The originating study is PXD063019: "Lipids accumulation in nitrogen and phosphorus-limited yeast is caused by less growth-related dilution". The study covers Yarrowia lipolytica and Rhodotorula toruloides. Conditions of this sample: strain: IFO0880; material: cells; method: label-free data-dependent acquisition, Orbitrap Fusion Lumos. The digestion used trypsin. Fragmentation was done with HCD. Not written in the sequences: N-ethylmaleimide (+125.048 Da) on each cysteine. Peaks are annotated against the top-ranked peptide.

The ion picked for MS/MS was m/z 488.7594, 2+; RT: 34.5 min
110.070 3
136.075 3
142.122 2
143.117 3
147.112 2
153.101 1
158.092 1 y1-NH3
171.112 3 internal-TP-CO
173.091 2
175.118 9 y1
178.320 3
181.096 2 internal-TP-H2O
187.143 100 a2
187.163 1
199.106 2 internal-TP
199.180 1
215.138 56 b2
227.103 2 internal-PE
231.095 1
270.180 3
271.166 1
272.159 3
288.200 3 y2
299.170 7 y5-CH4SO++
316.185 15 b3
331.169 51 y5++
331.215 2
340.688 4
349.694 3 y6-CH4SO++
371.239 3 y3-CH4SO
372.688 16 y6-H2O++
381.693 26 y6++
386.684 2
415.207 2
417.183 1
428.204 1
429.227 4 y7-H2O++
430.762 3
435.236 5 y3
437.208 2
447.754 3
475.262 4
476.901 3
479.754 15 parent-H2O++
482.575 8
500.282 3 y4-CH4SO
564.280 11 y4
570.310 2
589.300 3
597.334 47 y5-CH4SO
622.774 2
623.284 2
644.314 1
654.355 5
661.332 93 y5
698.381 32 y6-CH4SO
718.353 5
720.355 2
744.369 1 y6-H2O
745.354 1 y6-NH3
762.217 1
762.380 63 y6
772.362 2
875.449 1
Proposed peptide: TLTPEM(ox)IR (confidence 99%)
Molecular formula: C41H73N11O14S; Bonds covered: 6 of 7; Neutral mass: 975.504 Da; Order not fixed by the main ion series: T1-L2